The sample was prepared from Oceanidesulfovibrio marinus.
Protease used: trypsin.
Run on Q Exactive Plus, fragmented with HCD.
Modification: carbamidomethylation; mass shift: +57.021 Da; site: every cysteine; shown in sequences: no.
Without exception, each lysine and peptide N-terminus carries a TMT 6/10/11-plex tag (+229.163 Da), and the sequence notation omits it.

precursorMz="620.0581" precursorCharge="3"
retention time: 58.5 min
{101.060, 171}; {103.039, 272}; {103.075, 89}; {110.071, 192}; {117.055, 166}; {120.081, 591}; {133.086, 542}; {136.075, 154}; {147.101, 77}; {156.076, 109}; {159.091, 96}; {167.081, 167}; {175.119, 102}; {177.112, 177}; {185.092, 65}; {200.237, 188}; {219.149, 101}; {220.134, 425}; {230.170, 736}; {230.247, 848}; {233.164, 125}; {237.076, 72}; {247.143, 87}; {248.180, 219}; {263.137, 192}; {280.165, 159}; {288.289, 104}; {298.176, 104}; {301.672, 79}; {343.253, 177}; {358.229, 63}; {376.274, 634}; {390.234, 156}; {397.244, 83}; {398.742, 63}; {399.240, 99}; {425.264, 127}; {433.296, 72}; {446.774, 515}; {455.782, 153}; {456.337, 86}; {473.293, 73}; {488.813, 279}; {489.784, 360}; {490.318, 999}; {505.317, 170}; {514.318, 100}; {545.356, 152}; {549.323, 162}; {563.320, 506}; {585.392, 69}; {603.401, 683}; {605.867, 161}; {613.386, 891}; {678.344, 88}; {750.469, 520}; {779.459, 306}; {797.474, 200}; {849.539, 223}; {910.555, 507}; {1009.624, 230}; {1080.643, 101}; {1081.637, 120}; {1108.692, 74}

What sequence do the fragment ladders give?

Given a precursor m/z of 620.0581 and a charge of 3+, the neutral mass equals 1857.152 Da.

The y ions, taken from the C-terminus, build up from water plus a proton (19.018):
y1 376.274: +357.256 = K(+229.16)
y2 490.318: +114.044 = N
y3 603.401: +113.083 = L/I
y4 750.469: +147.068 = F
y5 849.539: +99.070 = V
Intact peptide (MH+) less the final y ion: 1008.62 = a gap of unknown composition

From the N-terminus, the b series, with one proton (1.007) as its origin:
b1 358.229: +357.222 = Q with the terminal +229.16
b(n) 514.318: +156.089 = a gap consistent with R, or G + V
b(n) 613.386: +99.068 = V
b(n) 797.474: +184.088 = a gap consistent with P + S
b(n) 910.555: +113.081 = L/I
b(n) 1009.624: +99.069 = V
b(n) 1108.692: +99.068 = V

Together the steps give Q{156.089}V{184.088}LVVFLNK, with each open stretch written as its mass. Each L may be isoleucine.

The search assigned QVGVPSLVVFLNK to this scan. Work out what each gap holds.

- VG: calculated 156.090, observed 156.089
- PS: calculated 184.085, observed 184.088
The whole peptide comes to 1857.149 Da, against 1857.152 measured.

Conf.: very high, 99%
Annotation: 490.318 -> y2; 613.386 -> b4; 230.170 -> tag ion; 603.401 -> y3; 376.274 -> y1; 120.081 -> imm(F); 750.469 -> y4; 910.555 -> b7; 779.459 -> b6-H2O; 1009.624 -> b8; 849.539 -> y5; 797.474 -> b6; 280.165 -> internal PSL-H2O; 298.176 -> internal PSL; 514.318 -> b3; 397.244 -> internal VPSL; 1108.692 -> b9; 473.293 -> y2-NH3; 585.392 -> y3-H2O; 358.229 -> b1